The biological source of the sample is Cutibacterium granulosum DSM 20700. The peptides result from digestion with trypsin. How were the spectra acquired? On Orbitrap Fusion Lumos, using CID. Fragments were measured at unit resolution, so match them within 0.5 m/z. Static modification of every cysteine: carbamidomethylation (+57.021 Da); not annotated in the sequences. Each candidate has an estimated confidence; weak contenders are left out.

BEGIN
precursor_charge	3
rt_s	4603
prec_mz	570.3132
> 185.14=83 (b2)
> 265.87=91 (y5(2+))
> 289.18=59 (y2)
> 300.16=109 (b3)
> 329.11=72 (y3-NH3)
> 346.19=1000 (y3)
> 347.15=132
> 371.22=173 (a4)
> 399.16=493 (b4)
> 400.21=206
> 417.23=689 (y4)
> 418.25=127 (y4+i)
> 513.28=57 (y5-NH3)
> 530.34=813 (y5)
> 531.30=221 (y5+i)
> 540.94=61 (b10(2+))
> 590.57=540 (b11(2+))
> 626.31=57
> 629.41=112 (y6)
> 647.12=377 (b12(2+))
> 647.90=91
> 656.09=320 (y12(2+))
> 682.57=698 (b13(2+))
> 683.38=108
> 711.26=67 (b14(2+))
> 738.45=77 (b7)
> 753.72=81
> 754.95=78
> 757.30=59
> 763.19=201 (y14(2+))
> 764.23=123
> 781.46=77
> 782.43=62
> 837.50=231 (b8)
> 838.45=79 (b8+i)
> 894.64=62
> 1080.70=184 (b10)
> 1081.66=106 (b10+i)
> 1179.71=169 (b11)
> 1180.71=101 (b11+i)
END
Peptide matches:
* AIDVPELVDQVLAGNR (very strong, 99%)
Monoisotopic mass: 1707.9155 Da
Intensity explained: 87%
Backbone bonds with an ion: 10 of 15
Organism: Cutibacterium granulosum
Observed mass: 1707.918 Da
Order not fixed by the main ion series: A1-I2, P5-L7, D9-Q10, N15-R16